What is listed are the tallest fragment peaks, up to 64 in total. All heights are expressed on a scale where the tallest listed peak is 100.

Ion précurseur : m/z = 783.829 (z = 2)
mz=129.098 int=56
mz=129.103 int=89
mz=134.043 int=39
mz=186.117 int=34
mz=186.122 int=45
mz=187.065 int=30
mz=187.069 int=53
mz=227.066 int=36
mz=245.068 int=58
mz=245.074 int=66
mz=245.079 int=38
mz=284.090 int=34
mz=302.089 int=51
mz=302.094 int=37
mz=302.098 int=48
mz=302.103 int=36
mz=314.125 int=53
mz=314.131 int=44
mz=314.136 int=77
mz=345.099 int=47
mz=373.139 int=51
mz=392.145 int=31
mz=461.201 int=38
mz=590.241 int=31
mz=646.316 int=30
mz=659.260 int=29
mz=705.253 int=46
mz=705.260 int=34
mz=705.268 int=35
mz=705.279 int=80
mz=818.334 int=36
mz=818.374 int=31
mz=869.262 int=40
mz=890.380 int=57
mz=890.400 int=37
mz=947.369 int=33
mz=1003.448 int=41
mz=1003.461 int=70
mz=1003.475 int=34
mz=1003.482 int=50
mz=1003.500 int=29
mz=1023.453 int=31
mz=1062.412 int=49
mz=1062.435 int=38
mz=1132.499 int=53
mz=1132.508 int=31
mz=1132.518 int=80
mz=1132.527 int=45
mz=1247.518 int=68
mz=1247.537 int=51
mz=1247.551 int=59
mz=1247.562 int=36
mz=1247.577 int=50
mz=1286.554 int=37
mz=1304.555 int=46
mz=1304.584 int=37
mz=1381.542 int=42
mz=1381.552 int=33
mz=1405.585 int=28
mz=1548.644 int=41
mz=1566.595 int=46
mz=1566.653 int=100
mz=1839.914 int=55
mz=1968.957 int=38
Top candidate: GKPTDFEDLEDGED (prob. 0.99)
PTMs: none
Formula: C65H95N15O30
Calculated monoisotopic mass: 1565.6369 Da
Explained intensity: 20%
Cleavages seen: 8 of 13
Protein match: Sorting nexin-2 (SNX2, O60749)
Protein's organism: Homo sapiens
Precursor neutral mass: 1565.643 Da
Order not shown by the fragments: G1-K2, P3-F6, E7-D8
Explained peaks:
134.043	y1
186.122	b2
245.079	y2-18
302.098	y3-18
646.316	b6
659.260	y6-18
890.380	b8
1003.475	b9
1132.518	b10
1247.537	b11
1286.554	b12-18
1304.555	b12
1381.542	y12

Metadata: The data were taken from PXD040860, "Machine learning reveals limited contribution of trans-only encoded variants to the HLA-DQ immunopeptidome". In terms of species, the sample is from Homo sapiens. Sample conditions: run type: fraction series; strain: IHW09084; material: HLA-homozygous B lymphoblastoid cells; medium: RPMI with 15% fetal bovine serum and sodium pyruvate; extract: HLA-DQ-bound peptides (SPVL3 antibody affinity eluate); fraction: RP-HPLC fraction 19. The peptides were not produced by a protease digestion step. What were the spectra measured on? TripleTOF 5600.